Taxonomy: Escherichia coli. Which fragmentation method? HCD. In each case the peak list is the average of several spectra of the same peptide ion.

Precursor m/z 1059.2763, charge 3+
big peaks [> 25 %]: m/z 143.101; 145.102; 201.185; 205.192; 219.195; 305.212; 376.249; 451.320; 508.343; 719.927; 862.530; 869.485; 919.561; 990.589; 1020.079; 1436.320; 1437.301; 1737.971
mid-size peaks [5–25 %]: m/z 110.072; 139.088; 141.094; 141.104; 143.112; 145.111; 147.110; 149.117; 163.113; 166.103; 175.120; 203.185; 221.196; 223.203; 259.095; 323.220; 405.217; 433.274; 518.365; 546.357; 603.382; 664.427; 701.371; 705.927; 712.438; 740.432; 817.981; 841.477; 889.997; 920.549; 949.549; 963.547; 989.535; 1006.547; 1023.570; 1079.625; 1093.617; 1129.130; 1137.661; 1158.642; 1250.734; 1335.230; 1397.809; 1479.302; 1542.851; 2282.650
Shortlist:
1) [+304.2054]-AGLGHEHK[+304.2054]PVGSFLFAGPTGVGK[+304.2054] (0.99)
Modifications: an iTRAQ 8-plex tag on the N-terminus, an iTRAQ 8-plex tag on K8 and an iTRAQ 8-plex tag on K23
Monoisotopic mass: 3174.8070 Da
Matched intensity: 50%
Bonds covered: 18 of 22
From protein: ATP-dependent Clp protease ATP-binding subunit ClpA (clpA, P0ABH9)
Residues: 479-501
Organism: Escherichia coli
Residues whose order the peaks leave open: P9-V10, G11-S12, P18-T19, G20-V21
Marked peaks: {"y1": 451.320, "y2": 508.343, "y4": 664.427, "y6": 862.530, "y7": 919.561, "y8": 990.589, "y9": 1137.661, "y10": 1250.734, "y11": 1397.809, "y15": 1737.971, "b1": 376.249, "b2": 433.274, "b3": 546.357, "b4": 603.382, "b5": 740.432, "b6": 869.485, "b7": 1006.547, "b8^2+": 719.927, "b10^2+": 817.981, "b12^2+": 889.997, "b13^2+": 963.547, "b14^2+": 1020.079, "b15^2+": 1093.617, "b16^2+": 1129.130, "a3": 518.365, "a5": 712.438, "a6": 841.477, "internal GSFL": 405.217, "Imm-H": 110.072, "intact tag": 305.212, "y7 isotope": 920.549}